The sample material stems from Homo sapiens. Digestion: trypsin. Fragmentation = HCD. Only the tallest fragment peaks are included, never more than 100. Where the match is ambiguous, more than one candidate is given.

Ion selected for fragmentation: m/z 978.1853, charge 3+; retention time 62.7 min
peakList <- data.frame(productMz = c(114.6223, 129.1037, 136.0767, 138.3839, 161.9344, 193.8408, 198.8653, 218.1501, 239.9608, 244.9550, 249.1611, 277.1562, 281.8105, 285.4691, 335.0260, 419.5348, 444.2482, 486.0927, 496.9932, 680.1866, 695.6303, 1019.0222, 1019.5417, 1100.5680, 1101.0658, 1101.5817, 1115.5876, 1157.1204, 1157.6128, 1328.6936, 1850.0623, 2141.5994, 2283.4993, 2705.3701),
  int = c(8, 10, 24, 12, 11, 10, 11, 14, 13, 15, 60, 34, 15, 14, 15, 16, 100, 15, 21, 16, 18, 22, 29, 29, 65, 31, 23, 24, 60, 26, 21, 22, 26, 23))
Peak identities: 218.1501 is y2; 444.2482 is y4; 1019.0222 is y17(2+); 1100.5680 is y18(2+); 1157.1204 is y19(2+); 1328.6936 is y22(2+); 277.1562 is b2; 129.1037 is y1-H2O; 249.1611 is a2; 136.0767 is imm. Y; 1101.0658 is y18(2+) iso1; 1157.6128 is y19(2+) iso1
Peptide matches: {"YLETLLYSQQQLAKYWEAFLPEAK": "90%"}
Monoisotopic mass: 2931.5058 Da; Mass error: +9.6 ppm; Bonds covered: 6 of 23; Organism: Homo sapiens; Residues whose order the peaks leave open: Y1-L2, E3-L5, S8-L20, P21-E22, A23-K24